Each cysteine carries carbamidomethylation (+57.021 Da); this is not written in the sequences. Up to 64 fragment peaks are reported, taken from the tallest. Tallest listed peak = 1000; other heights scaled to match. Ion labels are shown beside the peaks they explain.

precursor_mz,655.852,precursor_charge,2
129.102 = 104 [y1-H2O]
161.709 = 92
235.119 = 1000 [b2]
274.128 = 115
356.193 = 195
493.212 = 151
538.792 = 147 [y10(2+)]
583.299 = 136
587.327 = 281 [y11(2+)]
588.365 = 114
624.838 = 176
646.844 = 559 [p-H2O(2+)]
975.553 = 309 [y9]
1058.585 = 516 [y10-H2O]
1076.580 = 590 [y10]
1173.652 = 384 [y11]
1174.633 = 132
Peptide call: HPTGGSFIRPNK (prob. 90%)
Molecular formula: C58H91N19O16 | Matched intensity: 78% | Bonds covered: 3 of 11 | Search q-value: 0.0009 | From protein: Tubulin-specific chaperone E (TBCE, Q15813) | Protein positions: 63-74 | Organism: Homo sapiens | Measured neutral mass: 1309.689 Da | Order not shown by the fragments: G4-K12

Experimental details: The sample was obtained from Homo sapiens. Sample details: strain: HEK293T; material: cells; genotype: 3x-FLAG-viperin overexpression; treatment: anti-FLAG pull-down; extract: anti-FLAG immunoprecipitation. Proteins were proteolysed with trypsin. Acquisition details: instrument Orbitrap Fusion, fragmentation HCD.